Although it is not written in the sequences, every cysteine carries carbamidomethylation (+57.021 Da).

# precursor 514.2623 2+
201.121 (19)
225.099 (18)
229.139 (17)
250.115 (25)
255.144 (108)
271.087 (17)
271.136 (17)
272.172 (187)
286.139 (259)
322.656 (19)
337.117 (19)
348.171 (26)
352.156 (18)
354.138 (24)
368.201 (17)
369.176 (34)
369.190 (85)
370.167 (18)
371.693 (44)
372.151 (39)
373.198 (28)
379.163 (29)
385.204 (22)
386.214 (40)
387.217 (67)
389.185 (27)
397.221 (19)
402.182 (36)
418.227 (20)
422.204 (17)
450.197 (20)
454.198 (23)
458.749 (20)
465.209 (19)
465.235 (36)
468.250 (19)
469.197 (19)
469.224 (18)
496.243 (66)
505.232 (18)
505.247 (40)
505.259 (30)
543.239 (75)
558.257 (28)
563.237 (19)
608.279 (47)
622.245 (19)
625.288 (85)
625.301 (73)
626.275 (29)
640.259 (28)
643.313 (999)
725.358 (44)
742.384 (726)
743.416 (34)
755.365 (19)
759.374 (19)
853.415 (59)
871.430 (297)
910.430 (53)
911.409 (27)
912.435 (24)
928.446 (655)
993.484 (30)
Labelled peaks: 272.17 = y(2) +PR, 386.21 = y(3) +N, 643.31 = y(5) +EQ, 742.38 = y(6) +V, 371.69 = y(6)^2, 871.43 = y(7) +E, 928.45 = y(8) +G, 286.14 = b(3) +VGE, 385.20 = b(4) +V, 853.42 = b(8), 255.14 = y(2)-NH3, 368.20 = y(3)-H2O, 369.19 = y(3)-NH3, 625.30 = y(5)-H2O, 725.36 = y(6)-NH3, 910.43 = y(8)-H2O, 911.41 = y(8)-NH3, 496.24 = b(5)-H2O, 625.29 = b(6)-NH3, 505.26 = precursor-H2O^2, 354.14 = internal-EQN-H2O, 372.15 = internal-EQN
Potential peptides:
1. VGEVEQNPR, probability 0.99
Intensity explained: 78% | Cleavages seen: 7 of 8 | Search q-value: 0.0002 | Precursor neutral mass: 1026.510 Da | Order taken from the database: E5-Q6

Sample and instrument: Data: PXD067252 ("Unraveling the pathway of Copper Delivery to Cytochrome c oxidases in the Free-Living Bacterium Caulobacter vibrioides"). The sample under study is from Caulobacter vibrioides NA1000. Sample conditions: strain: NA1000; material: whole cells. The peptides result from digestion with trypsin. Recorded on timsTOF Pro.